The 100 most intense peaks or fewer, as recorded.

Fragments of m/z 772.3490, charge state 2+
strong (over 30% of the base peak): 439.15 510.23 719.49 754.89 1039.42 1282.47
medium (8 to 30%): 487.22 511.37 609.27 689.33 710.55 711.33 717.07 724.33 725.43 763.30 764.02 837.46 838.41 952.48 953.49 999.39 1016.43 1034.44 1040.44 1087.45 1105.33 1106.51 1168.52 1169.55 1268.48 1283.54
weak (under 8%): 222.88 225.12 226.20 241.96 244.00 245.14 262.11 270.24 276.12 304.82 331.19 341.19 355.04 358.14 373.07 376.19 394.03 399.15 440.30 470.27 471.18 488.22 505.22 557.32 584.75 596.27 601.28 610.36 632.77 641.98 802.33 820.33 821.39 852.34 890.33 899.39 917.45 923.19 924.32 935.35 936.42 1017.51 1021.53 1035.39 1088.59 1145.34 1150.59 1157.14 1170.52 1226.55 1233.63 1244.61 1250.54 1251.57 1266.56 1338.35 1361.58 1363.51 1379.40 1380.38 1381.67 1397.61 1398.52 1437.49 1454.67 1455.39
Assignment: AW(kyn)NESDLDVAYEK
ID confidence: fairly high
Theoretical neutral mass: 1542.6838 Da; Protein: RelA-associated inhibitor (PPP1R13L, Q8WUF5); Neutral mass: 1542.683 Da; Residues whose order the peaks leave open: A1-W2
Annotation:
244.00 b2-H2O
262.11 b2
276.12 y2
358.14 b3-H2O
376.19 b3
439.15 y3
440.30 y3 M+1
487.22 b4-H2O
505.22 b4
510.23 y4
511.37 y4 M+1
584.75 y10²⁺
609.27 y5
610.36 y5 M+1
689.33 b6-H2O
724.33 y6
725.43 y6 M+1
763.30 parent-H2O²⁺
802.33 b7-H2O
837.46 y7
838.41 y7 M+1
917.45 b8-H2O
935.35 b8
936.42 b8 M+1
952.48 y8
953.49 y8 M+1
1016.43 b9-H2O
1021.53 y9-H2O
1034.44 b9
1035.39 b9 M+1
1039.42 y9
1040.44 y9 M+1
1087.45 b10-H2O
1088.59 b10-H2O M+1
1105.33 b10
1106.51 b10 M+1
1150.59 y10-H2O
1168.52 y10
1169.55 y10 M+1
1250.54 b11-H2O
1251.57 b11-NH3
1268.48 b11
1282.47 y11
1283.54 y11 M+1
1397.61 b12

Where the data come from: Organism(s): Homo sapiens. The sample: strain: MCF-7; material: cells; extract: immunoprecipitate, in-gel trypsin digest. The digestion used trypsin. MS2 resolution: low (0.5 m/z tolerance).